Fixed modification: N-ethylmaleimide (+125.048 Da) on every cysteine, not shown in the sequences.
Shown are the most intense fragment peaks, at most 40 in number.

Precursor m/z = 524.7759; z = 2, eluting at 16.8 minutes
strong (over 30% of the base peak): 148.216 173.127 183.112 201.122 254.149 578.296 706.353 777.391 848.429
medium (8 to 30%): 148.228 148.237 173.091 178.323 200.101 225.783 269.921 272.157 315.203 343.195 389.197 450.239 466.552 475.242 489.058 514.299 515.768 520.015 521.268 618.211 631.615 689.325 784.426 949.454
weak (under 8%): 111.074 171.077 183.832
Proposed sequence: VTAAQGAGM(ox)VK
Conf.: near certain
Lower-ranked matches: none
Formula: C43H77N13O15S
Calculated mass: 1047.5383 Da
Mass error: -1.0 ppm
Explained intensity: 75%
Neutral mass: 1047.537 Da
Residues whose order the peaks leave open: G8-K11
Matched peaks:
ion	m/z
int TA	173.091
a2	173.127
b2-18	183.112
int AQ	200.101
b2	201.122
b3-18	254.149
b3	272.157
a4	315.203
b4	343.195
y8(2+)	389.197
y4	450.239
y10(2+)	475.242
y6-64	514.299
precursor-18(2+)	515.768
y5	521.268
y6	578.296
y7-17	689.325
y7	706.353
y8	777.391
y9-64	784.426
y9	848.429

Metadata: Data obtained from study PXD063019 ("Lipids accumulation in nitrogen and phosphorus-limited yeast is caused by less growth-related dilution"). Species in the dataset: Yarrowia lipolytica and Rhodotorula toruloides. Experimental condition: strain: IFO0880; material: cells; method: label-free data-dependent acquisition, Orbitrap Fusion Lumos. Protease used: trypsin. How were the ions fragmented? By HCD.